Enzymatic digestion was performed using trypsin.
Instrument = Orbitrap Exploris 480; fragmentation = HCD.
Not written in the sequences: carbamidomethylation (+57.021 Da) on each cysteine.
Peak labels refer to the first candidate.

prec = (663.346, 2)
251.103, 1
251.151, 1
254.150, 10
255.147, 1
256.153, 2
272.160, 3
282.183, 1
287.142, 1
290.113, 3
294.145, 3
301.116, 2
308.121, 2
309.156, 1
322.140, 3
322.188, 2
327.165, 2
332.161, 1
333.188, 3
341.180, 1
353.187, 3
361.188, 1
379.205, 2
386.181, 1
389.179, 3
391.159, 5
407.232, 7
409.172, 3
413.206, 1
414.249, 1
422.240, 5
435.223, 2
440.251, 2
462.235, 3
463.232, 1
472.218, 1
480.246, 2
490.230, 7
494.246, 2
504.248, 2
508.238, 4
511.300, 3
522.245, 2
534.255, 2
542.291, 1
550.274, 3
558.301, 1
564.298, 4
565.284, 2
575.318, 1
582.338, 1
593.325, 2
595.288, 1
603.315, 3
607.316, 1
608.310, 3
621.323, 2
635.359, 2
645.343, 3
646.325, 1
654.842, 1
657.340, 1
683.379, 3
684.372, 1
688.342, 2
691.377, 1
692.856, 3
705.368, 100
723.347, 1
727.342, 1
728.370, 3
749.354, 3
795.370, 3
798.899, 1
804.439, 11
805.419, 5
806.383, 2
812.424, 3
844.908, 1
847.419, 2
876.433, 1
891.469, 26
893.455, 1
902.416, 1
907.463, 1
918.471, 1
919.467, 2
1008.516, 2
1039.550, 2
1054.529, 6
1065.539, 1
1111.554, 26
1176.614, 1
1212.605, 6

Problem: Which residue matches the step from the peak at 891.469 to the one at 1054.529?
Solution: The gap amounts to 163.060; the matching residue is tyrosine (Y) at residue mass 163.063.

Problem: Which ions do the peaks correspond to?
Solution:
  608.310 y6
  705.368 y7 +P
  353.187 y7²⁺
  804.439 y8 +V
  891.469 y9 +S
  1054.529 y10 +Y
  1111.554 y11 +G
  1212.605 y12 +T
  272.160 b3 +ITG
  435.223 b4 +Y
  621.323 b6 +SV
  688.342 y7-NH3
  254.150 b3-H2O
  504.248 b5-H2O
  603.315 b6-H2O
  593.325 a6
  251.103 internal YS
  290.113 internal GYS-H2O
  308.121 internal GYS
  322.140 internal TGY
  341.180 internal SVPG
  409.172 internal TGYS

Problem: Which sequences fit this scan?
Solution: ITGYSVPGGYGVR, 99%